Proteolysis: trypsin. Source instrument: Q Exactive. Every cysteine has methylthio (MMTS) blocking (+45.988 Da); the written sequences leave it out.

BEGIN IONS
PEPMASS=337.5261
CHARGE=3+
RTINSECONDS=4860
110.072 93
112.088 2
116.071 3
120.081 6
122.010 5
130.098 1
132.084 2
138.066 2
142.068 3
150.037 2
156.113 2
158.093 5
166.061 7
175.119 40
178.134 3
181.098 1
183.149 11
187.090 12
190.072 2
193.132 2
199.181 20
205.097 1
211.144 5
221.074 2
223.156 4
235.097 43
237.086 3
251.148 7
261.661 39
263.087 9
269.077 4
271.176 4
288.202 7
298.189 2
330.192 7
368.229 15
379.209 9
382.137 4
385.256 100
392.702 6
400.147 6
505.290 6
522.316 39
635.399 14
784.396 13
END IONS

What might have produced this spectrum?
LLCIHPIR
Confidence: firm, 99%

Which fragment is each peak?
385.256,y3
110.072,immonium H
175.119,y1
522.316,y4
261.661,y4++
199.181,a2
368.229,y3-NH3
635.399,y5
784.396,y6
183.149,int PI-CO
263.087,int LC
251.148,int IH
288.202,y2
400.147,int CIH
392.702,y6++
505.290,y4-NH3
158.093,y1-NH3
211.144,int PI
223.156,int IH-CO
271.176,y2-NH3
193.132,y3++
112.088,immonium R-NH3

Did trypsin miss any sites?
No.